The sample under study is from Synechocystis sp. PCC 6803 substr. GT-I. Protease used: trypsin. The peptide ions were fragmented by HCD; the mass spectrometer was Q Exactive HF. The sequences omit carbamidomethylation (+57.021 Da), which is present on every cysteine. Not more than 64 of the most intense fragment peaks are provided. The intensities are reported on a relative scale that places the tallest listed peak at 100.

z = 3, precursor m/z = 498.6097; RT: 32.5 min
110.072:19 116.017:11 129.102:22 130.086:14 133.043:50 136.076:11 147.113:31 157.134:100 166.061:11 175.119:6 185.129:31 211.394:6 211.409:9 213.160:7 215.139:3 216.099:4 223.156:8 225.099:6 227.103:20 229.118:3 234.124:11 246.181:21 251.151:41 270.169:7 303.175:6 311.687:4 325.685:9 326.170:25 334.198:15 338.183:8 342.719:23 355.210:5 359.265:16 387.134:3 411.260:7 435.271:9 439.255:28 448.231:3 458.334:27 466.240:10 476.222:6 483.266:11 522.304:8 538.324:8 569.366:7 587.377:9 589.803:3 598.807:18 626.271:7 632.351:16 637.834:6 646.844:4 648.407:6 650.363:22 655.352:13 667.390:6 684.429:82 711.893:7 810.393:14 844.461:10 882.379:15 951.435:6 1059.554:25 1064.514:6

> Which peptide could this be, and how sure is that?
#1 ALLHSQCPEVLVK: confident

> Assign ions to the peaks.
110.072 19 Imm-H
116.017 11 ?
129.102 22 y1-18
130.086 14 y1-17
133.043 50 Imm-C(cam)
136.076 11 ?
147.113 31 y1
157.134 100 a2
166.061 11 ?
175.119 6 ?
185.129 31 b2
211.394 6 ?
211.409 9 ?
213.160 7 internal VL
215.139 3 ?
216.099 4 internal SQ
223.156 8 internal LH-28
225.099 6 internal HS
227.103 20 internal PE
229.118 3 internal EV
234.124 11 ?
246.181 21 y2
251.151 41 internal LH
270.169 7 ?
303.175 6 ?
311.687 4 ?
325.685 9 b6^2
326.170 25 internal PEV
334.198 15 ?
338.183 8 internal LHS
342.719 23 y6^2
355.210 5 ?
359.265 16 y3
387.134 3 internal CPE
411.260 7 ?
435.271 9 b4
439.255 28 internal PEVL
448.231 3 ?
458.334 27 y4
466.240 10 internal LHSQ
476.222 6 ?
483.266 11 ?
522.304 8 b5
538.324 8 internal PEVLV
569.366 7 y5-18
587.377 9 y5
589.803 3 y10-18^2
598.807 18 y10^2
626.271 7 ?
632.351 16 b6-18
637.834 6 ?
646.844 4 y11-17^2
648.407 6 ?
650.363 22 b6
655.352 13 y11^2
667.390 6 ?
684.429 82 y6
711.893 7 y12^2
810.393 14 b7
844.461 10 y7
882.379 15 ?
951.435 6 ?
1059.554 25 y9
1064.514 6 ?

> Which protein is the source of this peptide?
Bifunctional NAD(P)H-hydrate repair enzyme Nnr (nnr, P74217), residues 292 to 304.

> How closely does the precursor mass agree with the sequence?
By calculation the m/z is 498.6097, which means an error of +0.1 ppm.

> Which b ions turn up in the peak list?
b2, b4, b5, b6 and b7.